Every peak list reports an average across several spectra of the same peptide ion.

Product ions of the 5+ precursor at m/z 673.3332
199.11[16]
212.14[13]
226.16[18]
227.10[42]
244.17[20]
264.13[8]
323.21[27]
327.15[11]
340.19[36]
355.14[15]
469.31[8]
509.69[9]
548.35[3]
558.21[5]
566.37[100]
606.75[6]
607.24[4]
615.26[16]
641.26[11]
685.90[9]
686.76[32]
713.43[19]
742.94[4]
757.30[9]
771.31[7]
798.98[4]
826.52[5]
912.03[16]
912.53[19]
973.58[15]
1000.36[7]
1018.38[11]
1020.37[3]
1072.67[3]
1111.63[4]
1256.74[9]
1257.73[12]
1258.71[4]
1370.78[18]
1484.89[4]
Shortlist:
* SC(+57.02)DKT(+27.99)HTC(+57.02)PPC(+57.02)PAPELLGGPSVFLFPPKPK [weak]
* S(+27.99)C(+57.02)DKTHTC(+57.02)PPC(+57.02)PAPELLGGPSVFLFPPKPK [very weak]
* SC(+57.02)DKTHT(+27.99)C(+57.02)PPC(+57.02)PAPELLGGPSVFLFPPKPK [very weak]
* SC(+57.02)DK(+27.99)THTC(+57.02)PPC(+57.02)PAPELLGGPSVFLFPPKPK [very weak]
The site of the modification is ambiguous.
Interpreted peaks for the leading candidate:
- y2, 244.17
- y4, 469.31
- y5, 566.37
- y6, 713.43
- y7, 826.52
- y8, 973.58
- y9, 1072.67
- y11, 1256.74
- y13, 1370.78
- y13++, 685.90
- y15++, 798.98
- y17++, 912.03
- b6, 757.30
- b8, 1018.38
- b8++, 509.69
- b9++, 558.21
- b10++, 606.75
- b11++, 686.76
- y2-H2O, 226.16
- b8-H2O, 1000.36
- int(PE-CO), 199.11
- int(PE), 227.10
- int(PPK), 323.21
- int(PEL), 340.19
- int(C(+57.02)PP), 355.14
- b10++ 13C, 607.24
- y17++ 13C, 912.53

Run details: Fragmented by HCD.